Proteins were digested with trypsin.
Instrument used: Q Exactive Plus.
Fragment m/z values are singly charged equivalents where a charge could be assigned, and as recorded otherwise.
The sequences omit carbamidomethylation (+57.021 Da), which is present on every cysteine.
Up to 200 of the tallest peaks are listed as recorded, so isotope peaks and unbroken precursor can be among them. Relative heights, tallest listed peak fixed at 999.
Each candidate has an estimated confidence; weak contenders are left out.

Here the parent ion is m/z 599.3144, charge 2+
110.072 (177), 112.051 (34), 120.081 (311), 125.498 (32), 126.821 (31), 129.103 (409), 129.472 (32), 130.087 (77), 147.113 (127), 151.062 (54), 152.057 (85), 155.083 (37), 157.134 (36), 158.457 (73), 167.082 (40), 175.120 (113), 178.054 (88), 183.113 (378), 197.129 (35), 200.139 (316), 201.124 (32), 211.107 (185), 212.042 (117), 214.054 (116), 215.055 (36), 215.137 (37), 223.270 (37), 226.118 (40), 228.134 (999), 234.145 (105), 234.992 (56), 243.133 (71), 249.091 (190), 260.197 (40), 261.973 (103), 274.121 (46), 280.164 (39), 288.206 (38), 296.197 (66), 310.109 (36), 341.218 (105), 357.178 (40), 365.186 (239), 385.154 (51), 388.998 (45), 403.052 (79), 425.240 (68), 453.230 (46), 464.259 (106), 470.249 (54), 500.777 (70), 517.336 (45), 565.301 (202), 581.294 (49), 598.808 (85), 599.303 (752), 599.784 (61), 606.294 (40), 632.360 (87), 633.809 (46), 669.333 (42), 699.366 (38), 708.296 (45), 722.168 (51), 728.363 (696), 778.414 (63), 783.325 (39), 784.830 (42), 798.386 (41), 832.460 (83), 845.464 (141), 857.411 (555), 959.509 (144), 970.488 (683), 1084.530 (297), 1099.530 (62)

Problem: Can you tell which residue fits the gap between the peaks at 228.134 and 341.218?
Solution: A gap of 113.084 fits leucine or isoleucine (L/I), residue mass 113.084.

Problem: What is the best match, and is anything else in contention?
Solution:
1. LNLEYTVMSK (prob. 99%)

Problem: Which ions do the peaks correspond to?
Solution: 228.134 [b_2]; 728.363 [y_6]; 970.488 [y_8]; 857.411 [y_7]; 129.103 [y_1-H2O]; 183.113 [internal TV-H2O]; 200.139 [a_2]; 1084.530 [y_9]; 365.186 [y_3]; 565.301 [y_5]; 211.107 [b_2-NH3]; 147.113 [y_1]; 464.259 [y_4]; 234.145 [y_2]; 341.218 [b_3]; 130.087 [y_1-NH3]; 243.133 [internal LE]; 453.230 [b_4-NH3]; 357.178 [internal NLE]; 215.137 [internal LE-CO]; 201.124 [internal TV]

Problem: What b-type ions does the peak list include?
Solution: b2 and b3.

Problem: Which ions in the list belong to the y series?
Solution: y1, y2, y3, y4, y5, y6, y7, y8 and y9.

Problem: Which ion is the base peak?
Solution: The peak at m/z 228.134 belongs to b_2, i.e. the first 2 residues (LN), charge 1+.